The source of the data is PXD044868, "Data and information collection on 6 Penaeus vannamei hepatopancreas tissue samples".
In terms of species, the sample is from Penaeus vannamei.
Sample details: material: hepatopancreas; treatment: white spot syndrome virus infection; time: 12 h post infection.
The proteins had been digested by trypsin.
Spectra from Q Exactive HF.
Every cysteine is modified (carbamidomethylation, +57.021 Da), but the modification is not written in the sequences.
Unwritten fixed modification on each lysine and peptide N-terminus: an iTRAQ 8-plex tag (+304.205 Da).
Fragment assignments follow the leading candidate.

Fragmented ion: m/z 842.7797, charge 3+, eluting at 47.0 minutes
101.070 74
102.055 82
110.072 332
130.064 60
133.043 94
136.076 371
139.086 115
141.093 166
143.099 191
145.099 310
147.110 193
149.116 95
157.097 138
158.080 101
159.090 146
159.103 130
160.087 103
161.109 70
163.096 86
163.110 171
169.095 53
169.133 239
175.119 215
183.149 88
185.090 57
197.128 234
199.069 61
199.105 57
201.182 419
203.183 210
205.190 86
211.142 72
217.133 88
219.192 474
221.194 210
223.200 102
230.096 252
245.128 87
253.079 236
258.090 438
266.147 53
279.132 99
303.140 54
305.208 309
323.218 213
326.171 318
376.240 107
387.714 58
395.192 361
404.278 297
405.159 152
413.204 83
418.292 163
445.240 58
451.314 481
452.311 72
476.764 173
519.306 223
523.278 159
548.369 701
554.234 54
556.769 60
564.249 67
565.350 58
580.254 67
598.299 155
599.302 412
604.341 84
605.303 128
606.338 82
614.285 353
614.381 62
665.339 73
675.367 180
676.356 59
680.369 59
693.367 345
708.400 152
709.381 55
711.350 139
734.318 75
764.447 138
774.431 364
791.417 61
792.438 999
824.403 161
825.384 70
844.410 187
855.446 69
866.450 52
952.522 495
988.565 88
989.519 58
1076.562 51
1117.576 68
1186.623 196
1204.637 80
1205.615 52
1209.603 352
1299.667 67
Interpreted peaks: {"451.314": "y1", "548.369": "y2", "708.400": "y3", "952.522": "y5", "476.764": "y5++", "1209.603": "y7", "605.303": "y7++", "404.278": "b1", "519.306": "b2", "606.338": "b3", "693.367": "b4", "792.438": "b5", "988.565": "b7", "1204.637": "b9", "675.367": "b4-H2O", "774.431": "b5-H2O", "1186.623": "b9-H2O", "764.447": "a5", "326.171": "int PVE", "405.159": "int CPF", "413.204": "int PVES", "102.055": "imm. E", "133.043": "imm. C(cam)"}
Hits:
- VDSSVPVESLPCPFCPK 99%
Chemical formula: C98[13C]14H180N26[15N]2O33S2
Calculated monoisotopic mass: 2525.3119 Da
Error: +2.1 ppm
Intensity explained: 36%
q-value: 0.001
Protein's organism: Penaeus vannamei
Cleavage: one end was not made by the enzyme
Stretches of unproven order: P6-V7, E8-S9, P11-C12, P13-F14